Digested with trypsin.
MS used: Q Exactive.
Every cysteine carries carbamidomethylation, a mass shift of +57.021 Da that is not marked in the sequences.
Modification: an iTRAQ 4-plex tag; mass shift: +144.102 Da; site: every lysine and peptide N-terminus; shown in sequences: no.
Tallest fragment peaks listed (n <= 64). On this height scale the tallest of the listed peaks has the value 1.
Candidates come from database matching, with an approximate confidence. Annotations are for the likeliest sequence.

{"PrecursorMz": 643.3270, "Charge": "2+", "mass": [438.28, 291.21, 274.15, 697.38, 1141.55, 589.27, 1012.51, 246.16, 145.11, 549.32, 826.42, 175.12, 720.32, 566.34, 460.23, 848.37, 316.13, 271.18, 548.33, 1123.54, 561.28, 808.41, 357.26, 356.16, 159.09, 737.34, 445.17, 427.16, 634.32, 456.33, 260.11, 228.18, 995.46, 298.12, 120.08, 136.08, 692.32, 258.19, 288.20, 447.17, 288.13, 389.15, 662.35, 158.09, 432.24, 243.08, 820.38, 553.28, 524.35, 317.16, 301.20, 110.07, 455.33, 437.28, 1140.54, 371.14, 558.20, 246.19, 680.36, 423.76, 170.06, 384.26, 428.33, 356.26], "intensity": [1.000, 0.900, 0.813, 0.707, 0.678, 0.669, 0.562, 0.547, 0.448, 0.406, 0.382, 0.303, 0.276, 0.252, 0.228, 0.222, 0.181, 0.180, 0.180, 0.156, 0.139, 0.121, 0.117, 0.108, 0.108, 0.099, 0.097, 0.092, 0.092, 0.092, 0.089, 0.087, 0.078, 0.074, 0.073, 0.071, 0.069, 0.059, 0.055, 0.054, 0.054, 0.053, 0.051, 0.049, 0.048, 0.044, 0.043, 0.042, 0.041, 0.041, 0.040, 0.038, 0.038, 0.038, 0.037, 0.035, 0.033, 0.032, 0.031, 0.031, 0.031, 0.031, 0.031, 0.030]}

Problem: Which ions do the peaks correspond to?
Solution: immonium F (120.08), whole tag (145.11), immonium W (159.09), a1 (246.16), internal MQ (260.11), b1 (274.15), internal WE-CO (288.13), y1 (291.21), internal WE-H2O (298.12), internal WE (316.13), internal EMQ-H2O (371.14), internal EMQ (389.15), a2 (432.24), y2 (438.28), internal WEM (447.17), b2 (460.23), y3-H2O (548.33), y3-NH3 (549.32), a3 (561.28), y3 (566.34), b3 (589.27), p-H2O++ (634.32), y4-NH3 (680.36), a4 (692.32), y4 (697.38), b4 (720.32), y5-H2O (808.41), a5 (820.38), y5 (826.42), b5 (848.37), y6 (1012.51)

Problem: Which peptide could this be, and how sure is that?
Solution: EWEMQFK
Confidence: near certain

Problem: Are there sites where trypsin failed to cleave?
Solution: No.

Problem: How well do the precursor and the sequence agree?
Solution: The expected m/z is 643.3281, making the error -1.7 ppm.

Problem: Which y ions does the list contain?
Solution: y1, y2, y3, y4, y5 and y6.

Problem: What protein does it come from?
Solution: Membrane-associated progesterone receptor component 2 (Pgrmc2, Q80UU9), residues 179 to 185.